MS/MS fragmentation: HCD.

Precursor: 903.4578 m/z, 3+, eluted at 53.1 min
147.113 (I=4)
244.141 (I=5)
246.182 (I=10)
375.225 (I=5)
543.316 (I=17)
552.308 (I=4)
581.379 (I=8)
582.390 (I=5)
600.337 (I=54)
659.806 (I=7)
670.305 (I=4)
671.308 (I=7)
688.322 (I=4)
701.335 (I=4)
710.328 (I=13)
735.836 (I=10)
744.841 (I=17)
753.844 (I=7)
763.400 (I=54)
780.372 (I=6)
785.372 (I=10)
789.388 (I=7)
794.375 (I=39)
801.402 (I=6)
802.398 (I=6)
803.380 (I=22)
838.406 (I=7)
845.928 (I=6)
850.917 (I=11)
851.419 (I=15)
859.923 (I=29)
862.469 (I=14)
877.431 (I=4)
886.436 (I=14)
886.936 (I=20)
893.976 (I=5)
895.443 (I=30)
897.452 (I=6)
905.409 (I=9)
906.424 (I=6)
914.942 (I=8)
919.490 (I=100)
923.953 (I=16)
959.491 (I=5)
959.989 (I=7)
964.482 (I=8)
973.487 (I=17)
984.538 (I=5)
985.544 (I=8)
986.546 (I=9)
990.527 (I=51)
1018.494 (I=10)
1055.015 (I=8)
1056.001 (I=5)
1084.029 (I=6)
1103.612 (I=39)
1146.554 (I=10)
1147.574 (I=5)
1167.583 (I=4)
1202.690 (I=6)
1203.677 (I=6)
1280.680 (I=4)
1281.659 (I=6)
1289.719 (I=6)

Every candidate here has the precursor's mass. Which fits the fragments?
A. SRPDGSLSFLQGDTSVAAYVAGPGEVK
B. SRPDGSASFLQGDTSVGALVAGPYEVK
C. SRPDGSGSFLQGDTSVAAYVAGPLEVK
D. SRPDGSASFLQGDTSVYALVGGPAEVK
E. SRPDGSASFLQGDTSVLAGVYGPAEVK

Option E, SRPDGSASFLQGDTSVLAGVYGPAEVK. Totals of matched b and y ions: 9 for A, 22 for B, 5 for C, 21 for D and 28 for E.

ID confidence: 99%
Peak assignments:
* 147.11 = y1+
* 244.14 = b2+
* 246.18 = y2+
* 375.23 = y3+
* 543.32 = y5+
* 552.31 = y11++
* 600.34 = y6+
* 659.81 = b13++
* 671.31 = b7+
* 710.33 = b14++
* 744.84 = b15-H2O++
* 753.84 = b15++
* 763.40 = y7+
* 794.38 = b16-H2O++
* 803.38 = b16++
* 850.92 = b17-H2O++
* 851.42 = b17-H2O++ isotope
* 859.92 = b17++
* 862.47 = y8+
* 886.44 = b18-H2O++
* 886.94 = b18-NH3++
* 895.44 = b18++
* 897.45 = prec-H2O+++
* 905.41 = b9+
* 914.94 = b19-H2O++
* 919.49 = y9+
* 923.95 = b19++
* 964.48 = b20-H2O++
* 973.49 = b20++
* 990.53 = y10+
* 1018.49 = b10+
* 1055.02 = b21++
* 1103.61 = y11+
* 1146.55 = b11+
* 1167.58 = b24++
* 1202.69 = y12+
* 1289.72 = y13+